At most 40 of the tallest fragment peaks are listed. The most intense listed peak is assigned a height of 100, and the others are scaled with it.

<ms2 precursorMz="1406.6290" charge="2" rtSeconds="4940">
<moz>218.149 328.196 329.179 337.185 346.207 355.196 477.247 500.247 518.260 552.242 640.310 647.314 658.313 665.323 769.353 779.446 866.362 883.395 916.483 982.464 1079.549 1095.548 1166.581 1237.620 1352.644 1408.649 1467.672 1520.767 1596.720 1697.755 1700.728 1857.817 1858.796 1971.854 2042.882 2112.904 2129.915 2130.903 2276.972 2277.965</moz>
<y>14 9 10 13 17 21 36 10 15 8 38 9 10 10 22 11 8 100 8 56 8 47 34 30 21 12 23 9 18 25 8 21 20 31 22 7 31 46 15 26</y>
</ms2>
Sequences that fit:
1. GITTYFSANC(cam)TEDDAALVNEYMQAK (very strong)
Modifications: carbamidomethylation on C10
Elemental formula: C120H182N30O44S2
Error: +2.4 ppm
Intensity explained: 82%
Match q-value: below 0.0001
Taxon: Nasonia vitripennis
Precursor neutral mass: 2811.243 Da
Peak labels: y2 (218.15) | y3-18 (328.20) | y3-17 (329.18) | y3 (346.21) | b4-18 (355.20) | y4 (477.25) | b5-18 (518.26) | y5 (640.31) | b6-18 (665.32) | y6 (769.35) | y7-17 (866.36) | y7 (883.40) | y8 (982.46) | y9 (1095.55) | y10 (1166.58) | y11 (1237.62) | y12 (1352.64) | y13 (1467.67) | y14 (1596.72) | y15 (1697.76) | y17 (1971.85) | y18 (2042.88) | y19 (2129.92) | y19 M+1 (2130.90) | y20 (2276.97) | y20 M+1 (2277.97)

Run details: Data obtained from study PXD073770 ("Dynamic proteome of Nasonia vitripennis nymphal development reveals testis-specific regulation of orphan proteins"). Species of origin: Nasonia vitripennis. Protease: trypsin. These spectra were measured on Q Exactive HF.